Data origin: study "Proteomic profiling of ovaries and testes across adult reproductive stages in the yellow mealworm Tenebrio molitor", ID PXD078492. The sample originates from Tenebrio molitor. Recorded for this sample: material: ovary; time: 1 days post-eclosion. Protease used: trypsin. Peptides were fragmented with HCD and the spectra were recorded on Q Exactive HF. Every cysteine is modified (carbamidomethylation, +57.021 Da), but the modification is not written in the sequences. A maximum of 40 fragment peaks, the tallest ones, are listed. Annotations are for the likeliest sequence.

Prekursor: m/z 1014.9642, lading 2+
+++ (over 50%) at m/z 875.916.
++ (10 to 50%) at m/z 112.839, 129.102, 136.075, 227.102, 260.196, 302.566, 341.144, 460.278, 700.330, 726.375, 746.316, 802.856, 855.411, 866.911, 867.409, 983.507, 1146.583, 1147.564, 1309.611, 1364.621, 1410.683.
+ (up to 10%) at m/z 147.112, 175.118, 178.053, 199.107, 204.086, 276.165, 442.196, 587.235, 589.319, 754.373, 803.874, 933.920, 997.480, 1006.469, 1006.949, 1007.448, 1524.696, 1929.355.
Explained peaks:
147.112 → y1
260.196 → y2
460.278 → y4
589.319 → y5
726.375 → y6
855.411 → y7
983.507 → y8
1146.583 → y9
1410.683 → y11
875.916 → y14++
129.102 → y1-H2O
866.911 → y14-H2O++
867.409 → y14-NH3++
199.107 → int. PE-CO
227.102 → int. PE
341.144 → int. PEN
442.196 → int. PENT
136.075 → immonium Y
Suggested sequence: YDPENTYYKEHEAELK, confident, 99%
Modified residues: none
Molecular formula: C91H129N21O32
Theoretical neutral mass: 2027.9113 Da
Precursor error: +1.3 ppm
Intensity explained: 62%
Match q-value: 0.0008
Neutral mass: 2027.914 Da